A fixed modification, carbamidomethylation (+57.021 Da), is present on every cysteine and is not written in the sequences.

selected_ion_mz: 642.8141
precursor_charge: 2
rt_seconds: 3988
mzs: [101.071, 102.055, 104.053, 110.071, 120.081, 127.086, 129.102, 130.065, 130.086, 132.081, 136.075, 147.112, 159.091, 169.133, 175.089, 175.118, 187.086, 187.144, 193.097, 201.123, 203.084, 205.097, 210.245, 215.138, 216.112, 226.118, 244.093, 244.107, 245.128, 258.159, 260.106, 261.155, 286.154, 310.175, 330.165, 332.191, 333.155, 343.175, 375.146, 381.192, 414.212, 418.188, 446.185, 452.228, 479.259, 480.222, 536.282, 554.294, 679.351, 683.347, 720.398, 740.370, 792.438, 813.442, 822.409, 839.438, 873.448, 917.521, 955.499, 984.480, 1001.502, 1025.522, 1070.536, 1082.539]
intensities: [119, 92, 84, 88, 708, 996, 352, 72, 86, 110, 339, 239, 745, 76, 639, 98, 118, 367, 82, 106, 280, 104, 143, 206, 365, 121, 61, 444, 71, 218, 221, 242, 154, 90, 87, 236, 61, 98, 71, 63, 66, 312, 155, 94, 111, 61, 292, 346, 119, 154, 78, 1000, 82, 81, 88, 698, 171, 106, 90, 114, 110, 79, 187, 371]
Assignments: y1 +K 147.112; y2 +N 261.155; y3 +A 332.191; y4 +F 479.259; y5 +G 536.282; y6 +F 683.347; y7 +G 740.370; y8 +V 839.438; y9 +W 1025.522; y10 +G 1082.539; b2 +AM 203.084; b3 +G 260.106; b4 +W 446.185; y1-H2O 129.102; y1-NH3 130.086; y8-NH3 822.409; a2 175.089; a4 418.188; internal-GF 205.097; internal-GW-CO 216.112; internal-GW 244.107; internal-WV-CO 258.159; internal-WV 286.154; internal-FAN 333.155; internal-GWV 343.175; internal-MGW 375.146; immonium M 104.053; immonium F 120.081; immonium W 159.091
Likeliest peptide: AMGWVGFGFANK [0.99]
Mods: none | Monoisotopic mass: 1283.6121 Da | Share of listed intensity explained: 62% | Backbone bonds with an ion: 10 of 11 | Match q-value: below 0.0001 | Source protein: MOXD1 homolog 2-like (LOC116291348, A0A6P8HP27) | Protein positions: 54-65 | Residues whose order the peaks leave open: A1-M2

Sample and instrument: The specimen is from Actinia fragacea. Proteins were digested with trypsin. The instrument in this experiment was Q Exactive HF.